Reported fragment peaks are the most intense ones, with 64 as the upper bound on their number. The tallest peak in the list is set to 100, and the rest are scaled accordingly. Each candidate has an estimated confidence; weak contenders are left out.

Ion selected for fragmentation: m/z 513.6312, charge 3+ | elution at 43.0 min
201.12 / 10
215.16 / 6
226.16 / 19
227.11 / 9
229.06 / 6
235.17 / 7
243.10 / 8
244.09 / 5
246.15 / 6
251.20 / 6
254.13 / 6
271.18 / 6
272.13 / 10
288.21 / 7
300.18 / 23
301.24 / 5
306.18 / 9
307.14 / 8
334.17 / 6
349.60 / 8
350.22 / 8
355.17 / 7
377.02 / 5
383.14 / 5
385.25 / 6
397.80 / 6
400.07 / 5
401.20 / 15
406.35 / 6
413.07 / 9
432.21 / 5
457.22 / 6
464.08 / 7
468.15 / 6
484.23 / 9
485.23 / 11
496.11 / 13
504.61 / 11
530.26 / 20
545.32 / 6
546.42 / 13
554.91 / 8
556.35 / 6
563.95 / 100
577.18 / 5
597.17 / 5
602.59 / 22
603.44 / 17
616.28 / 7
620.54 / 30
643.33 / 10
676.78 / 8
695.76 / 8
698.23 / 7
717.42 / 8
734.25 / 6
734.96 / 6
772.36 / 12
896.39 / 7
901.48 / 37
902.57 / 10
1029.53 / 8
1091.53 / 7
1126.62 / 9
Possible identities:
* ADILPKEEIEIIR (confidence 99%)
Mods: none | Elemental formula: C69H119N17O22 | Precursor error: +0.1 ppm | Explained intensity: 48% | Backbone bonds with an ion: 10 of 12 | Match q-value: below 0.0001 | Precursor neutral mass: 1537.872 Da
Matched peaks: y3++ (201.12); y2-NH3 (271.18); a3 (272.13); y2 (288.21); b3 (300.18); y3 (401.20); b4 (413.07); y4 (530.26); y9++ (563.95); y10++ (620.54); y5 (643.33); y11++ (676.78); y6 (772.36); b8 (896.39); y7 (901.48); y7 isotope (902.57); y8 (1029.53); y9 (1126.62)

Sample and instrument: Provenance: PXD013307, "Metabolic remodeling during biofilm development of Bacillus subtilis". In terms of species, the sample is from Bacillus subtilis subsp. subtilis NCIB 3610 = ATCC 6051 = DSM 10. Experimental condition: strain: NCIB 3610; material: pellicle biofilm cells; time: 28 h. Enzyme: trypsin. The fragmentation method was HCD. Fragment tolerance: 0.5 m/z.